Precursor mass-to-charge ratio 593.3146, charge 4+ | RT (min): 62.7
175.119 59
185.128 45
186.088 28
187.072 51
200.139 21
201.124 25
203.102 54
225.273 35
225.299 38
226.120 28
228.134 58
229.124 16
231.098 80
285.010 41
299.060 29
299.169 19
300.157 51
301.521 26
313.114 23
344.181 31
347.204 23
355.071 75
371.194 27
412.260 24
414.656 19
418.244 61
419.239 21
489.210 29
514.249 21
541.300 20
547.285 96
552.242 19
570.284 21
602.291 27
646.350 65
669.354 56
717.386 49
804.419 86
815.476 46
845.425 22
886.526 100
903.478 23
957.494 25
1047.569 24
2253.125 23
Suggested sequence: VQALQELAGQVADGSVSAVEATAR (0.99)
Chemical formula: C99H168N30O37 | Monoisotopic mass: 2369.2187 Da | Error: +4.5 ppm | Intensity explained: 42% | Cleavages seen: 12 of 23 | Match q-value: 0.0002 | Taxon: Streptomyces peucetius | Order not fixed by the main ion series: V1-Q2, Q5-E6, L7-S15, T22-A23
Labelled peaks:
175.119 59 y1
185.128 45 ?
186.088 28 ?
187.072 51 ?
200.139 21 a2
201.124 25 ?
203.102 54 ?
225.273 35 ?
225.299 38 ?
226.120 28 ?
228.134 58 b2
229.124 16 ?
231.098 80 ?
285.010 41 ?
299.060 29 ?
299.169 19 b3
300.157 51 int(AVE)
301.521 26 ?
313.114 23 ?
344.181 31 ?
347.204 23 y3
355.071 75 ?
371.194 27 int(LQE)
412.260 24 b4
414.656 19 ?
418.244 61 y4
419.239 21 ?
489.210 29 ?
514.249 21 ?
541.300 20 ?
547.285 96 y5
552.242 19 ?
570.284 21 ?
602.291 27 ?
646.350 65 y6
669.354 56 b6
717.386 49 y7
804.419 86 y8
815.476 46 ?
845.425 22 ?
886.526 100 ?
903.478 23 y9
957.494 25 ?
1047.569 24 ?
2253.125 23 y23-H2O

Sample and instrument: Taxonomy: Streptomyces peucetius subsp. caesius. The digesting enzyme was trypsin. Spectra were recorded on Q Exactive HF using HCD fragmentation.